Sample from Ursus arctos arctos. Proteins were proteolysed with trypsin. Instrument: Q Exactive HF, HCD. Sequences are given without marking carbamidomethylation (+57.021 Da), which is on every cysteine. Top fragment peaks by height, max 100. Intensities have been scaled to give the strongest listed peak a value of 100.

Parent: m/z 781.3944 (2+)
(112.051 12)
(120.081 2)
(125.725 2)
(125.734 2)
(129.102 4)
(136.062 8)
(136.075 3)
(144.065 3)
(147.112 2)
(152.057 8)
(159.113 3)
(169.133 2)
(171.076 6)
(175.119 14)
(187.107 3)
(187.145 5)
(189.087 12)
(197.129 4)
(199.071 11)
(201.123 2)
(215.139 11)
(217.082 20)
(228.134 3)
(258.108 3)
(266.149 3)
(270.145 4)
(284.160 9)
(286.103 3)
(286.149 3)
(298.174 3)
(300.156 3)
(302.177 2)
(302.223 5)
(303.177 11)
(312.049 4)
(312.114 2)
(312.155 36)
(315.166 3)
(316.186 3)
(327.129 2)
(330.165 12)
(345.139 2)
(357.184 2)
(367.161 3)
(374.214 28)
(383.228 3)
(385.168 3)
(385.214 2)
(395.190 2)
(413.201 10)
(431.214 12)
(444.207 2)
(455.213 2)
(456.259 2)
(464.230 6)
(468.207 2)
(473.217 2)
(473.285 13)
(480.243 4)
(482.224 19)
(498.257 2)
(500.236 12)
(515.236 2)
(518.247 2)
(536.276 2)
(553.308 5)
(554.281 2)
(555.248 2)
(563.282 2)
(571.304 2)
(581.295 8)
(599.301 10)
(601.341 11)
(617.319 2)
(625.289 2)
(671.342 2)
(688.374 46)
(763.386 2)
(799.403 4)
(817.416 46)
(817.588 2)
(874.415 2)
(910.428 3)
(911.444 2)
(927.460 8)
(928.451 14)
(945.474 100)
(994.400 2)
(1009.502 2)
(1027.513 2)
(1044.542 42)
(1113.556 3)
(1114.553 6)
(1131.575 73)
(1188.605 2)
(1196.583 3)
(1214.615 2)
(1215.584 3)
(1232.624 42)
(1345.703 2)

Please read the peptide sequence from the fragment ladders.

The precursor sits at m/z 781.3944 with charge 2+, so the neutral mass is 1560.774 Da.

y series, C-terminal end first, starting from the mass of water plus a proton (19.018):
y1 175.119: +156.101 = R
y2 303.177: +128.058 = Q
y3 374.214: +71.037 = A
y4 473.285: +99.071 = V
y5 601.341: +128.056 = Q
y6 688.374: +87.033 = S
y7 817.416: +129.042 = E
y8 945.474: +128.058 = Q
y9 1044.542: +99.068 = V
y10 1131.575: +87.033 = S
y11 1232.624: +101.049 = T
y12 1345.703: +113.079 = L/I
What remains between the final y ion and the whole peptide (MH+)? 216.08 = a gap, perhaps D + T, or E + S

b fragments, read from the N-terminus, starting with one proton (1.007):
b2 217.082: +216.075 = a gap, perhaps D + T, or E + S
b3 330.165: +113.083 = L/I
b4 431.214: +101.049 = T
b5 518.247: +87.033 = S
b6 617.319: +99.072 = V
b8 874.415: +257.096 = a gap, perhaps C(+57.02) + P, or E + Q

Combined: [gap 216.075]LTSVQESQVAQR. These steps give only the mass of each gap. Mass does not tell L from I, so L stands for either.

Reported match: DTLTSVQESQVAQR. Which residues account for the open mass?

The gap of 216.075 is DT, calculated 216.075.
Peptide mass: 1560.774 Da (calculated).

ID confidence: very high, 99%
Peak labels: [(945.474, "y8+"), (1131.575, "y10+"), (817.416, "y7+"), (688.374, "y6+"), (1044.542, "y9+"), (1232.624, "y11+"), (312.155, "b3-H2O+"), (374.214, "y3+"), (217.082, "b2+"), (928.451, "y8-NH3+"), (175.119, "y1+"), (473.285, "y4+"), (330.165, "b3+"), (431.214, "b4+"), (500.236, "b5-H2O+"), (189.087, "a2+"), (215.139, "int TL"), (199.071, "b2-H2O+"), (303.177, "y2+"), (601.341, "y5+"), (413.201, "b4-H2O+"), (599.301, "b6-H2O+"), (927.460, "y8-H2O+"), (1114.553, "y10-NH3+"), (187.145, "int TL-CO"), (197.129, "int TL-H2O"), (799.403, "y7-H2O+"), (316.186, "int TLT"), (228.134, "int VQ"), (258.108, "int QE"), (1113.556, "y10-H2O+"), (159.113, "int SV-CO"), (286.149, "y2-NH3+"), (187.107, "int SV"), (298.174, "int TLT-H2O"), (315.166, "int SVQ"), (1345.703, "y12+"), (357.184, "y3-NH3+"), (444.207, "int SVQE"), (518.247, "b5+"), (1027.513, "y9-NH3+"), (671.342, "y6-NH3+"), (1214.615, "y11-H2O+"), (874.415, "b8+"), (327.129, "int QES-H2O"), (345.139, "int QES"), (456.259, "y4-NH3+"), (617.319, "b6+")]